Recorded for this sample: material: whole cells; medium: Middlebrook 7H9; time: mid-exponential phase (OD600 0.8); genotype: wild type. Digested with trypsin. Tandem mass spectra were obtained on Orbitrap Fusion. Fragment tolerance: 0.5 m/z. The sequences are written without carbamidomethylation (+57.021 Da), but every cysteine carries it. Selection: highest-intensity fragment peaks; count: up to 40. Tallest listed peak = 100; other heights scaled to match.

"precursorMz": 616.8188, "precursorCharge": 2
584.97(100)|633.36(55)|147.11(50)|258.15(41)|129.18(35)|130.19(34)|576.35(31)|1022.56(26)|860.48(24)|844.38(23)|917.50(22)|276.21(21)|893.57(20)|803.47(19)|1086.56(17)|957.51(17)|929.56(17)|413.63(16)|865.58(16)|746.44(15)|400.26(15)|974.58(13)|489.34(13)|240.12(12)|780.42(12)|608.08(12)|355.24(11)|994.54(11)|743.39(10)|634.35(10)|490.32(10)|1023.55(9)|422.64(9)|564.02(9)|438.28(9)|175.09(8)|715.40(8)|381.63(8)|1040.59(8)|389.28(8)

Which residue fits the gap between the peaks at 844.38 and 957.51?
Measured gap 113.13 versus residue mass 113.08: a match to leucine or isoleucine (L/I).

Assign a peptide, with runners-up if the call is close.
NERPM[+15.9949]VTLEK (prob. 99%)

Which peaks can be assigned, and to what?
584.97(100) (n/a)|633.36(55) (n/a)|147.11(50) (y1)|258.15(41) (y2-H2O)|129.18(35) (y1-H2O)|130.19(34) (n/a)|576.35(31) (n/a)|1022.56(26) (n/a)|860.48(24) (n/a)|844.38(23) (b7)|917.50(22) (n/a)|276.21(21) (y2)|893.57(20) (n/a)|803.47(19) (n/a)|1086.56(17) (b9)|957.51(17) (b8)|929.56(17) (n/a)|413.63(16) (n/a)|865.58(16) (n/a)|746.44(15) (n/a)|400.26(15) (b3)|974.58(13) (n/a)|489.34(13) (n/a)|240.12(12) (n/a)|780.42(12) (n/a)|608.08(12) (parent-H2O^2)|355.24(11) (n/a)|994.54(11) (n/a)|743.39(10) (b6)|634.35(10) (n/a)|490.32(10) (y4)|1023.55(9) (n/a)|422.64(9) (n/a)|564.02(9) (n/a)|438.28(9) (n/a)|175.09(8) (n/a)|715.40(8) (a6)|381.63(8) (n/a)|1040.59(8) (n/a)|389.28(8) (y3)

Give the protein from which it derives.
Methionine synthase (metH, A0QZX6), residues 914 to 923.